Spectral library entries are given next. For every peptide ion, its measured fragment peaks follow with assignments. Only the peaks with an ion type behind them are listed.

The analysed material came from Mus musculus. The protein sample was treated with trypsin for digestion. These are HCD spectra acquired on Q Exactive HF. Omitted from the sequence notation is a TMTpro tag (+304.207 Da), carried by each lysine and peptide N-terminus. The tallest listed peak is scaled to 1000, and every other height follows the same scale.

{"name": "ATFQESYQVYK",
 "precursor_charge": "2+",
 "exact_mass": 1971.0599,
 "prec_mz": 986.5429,
 "peaks": [[136.0764,135,"imm. Y"],[305.2158,775,"intact tag"],[348.2578,217,"a1"],[376.2526,1000,"b1"],[451.3226,759,"y1"],[477.3016,547,"b2"],[614.3872,770,"y2"],[624.3709,484,"b3"],[713.4553,257,"y3"],[752.4280,244,"b4"],[881.4742,871,"b5"],[950.4902,181,"b6-H2O"],[968.5060,216,"b6"],[1113.5573,162,"b7-H2O"],[1241.6173,168,"b8-H2O"],[1259.6290,822,"b8"]]}
Estimated probability: 99%